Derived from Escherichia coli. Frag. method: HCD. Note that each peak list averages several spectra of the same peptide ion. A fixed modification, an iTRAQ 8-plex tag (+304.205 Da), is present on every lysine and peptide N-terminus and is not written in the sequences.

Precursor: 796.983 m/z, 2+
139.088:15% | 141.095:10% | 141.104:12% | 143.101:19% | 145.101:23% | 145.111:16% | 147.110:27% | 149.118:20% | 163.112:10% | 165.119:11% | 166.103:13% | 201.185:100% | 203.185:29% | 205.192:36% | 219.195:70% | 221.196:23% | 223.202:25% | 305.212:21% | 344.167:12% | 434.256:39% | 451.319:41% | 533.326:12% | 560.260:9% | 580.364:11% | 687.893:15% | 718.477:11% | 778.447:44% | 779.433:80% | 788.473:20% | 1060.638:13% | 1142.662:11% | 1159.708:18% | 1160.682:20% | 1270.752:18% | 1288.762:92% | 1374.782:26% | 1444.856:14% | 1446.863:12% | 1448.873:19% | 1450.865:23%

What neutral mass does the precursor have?
In daltons, 1591.951, from (m/z − 1.00728) × 2.

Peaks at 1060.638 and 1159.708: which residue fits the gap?
Peak-to-peak difference 99.070; matches valine (V), residue mass 99.068.

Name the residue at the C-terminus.
K = lysine.

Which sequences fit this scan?
EVGERPAVK
ID confidence: 99%
Close rivals: none close

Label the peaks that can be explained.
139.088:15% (?) | 141.095:10% (?) | 141.104:12% (?) | 143.101:19% (?) | 145.101:23% (?) | 145.111:16% (?) | 147.110:27% (?) | 149.118:20% (?) | 163.112:10% (?) | 165.119:11% (?) | 166.103:13% (?) | 201.185:100% (?) | 203.185:29% (?) | 205.192:36% (?) | 219.195:70% (?) | 221.196:23% (?) | 223.202:25% (?) | 305.212:21% (cleaved tag) | 344.167:12% (?) | 434.256:39% (b1) | 451.319:41% (y1) | 533.326:12% (b2) | 560.260:9% (?) | 580.364:11% (y8²⁺) | 687.893:15% (?) | 718.477:11% (y4) | 778.447:44% (?) | 779.433:80% (?) | 788.473:20% (precursor-NH3²⁺) | 1060.638:13% (y7) | 1142.662:11% (b8) | 1159.708:18% (y8) | 1160.682:20% (?) | 1270.752:18% (?) | 1288.762:92% (?) | 1374.782:26% (?) | 1444.856:14% (?) | 1446.863:12% (?) | 1448.873:19% (?) | 1450.865:23% (?)

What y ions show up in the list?
y1, y4, y7 and y8.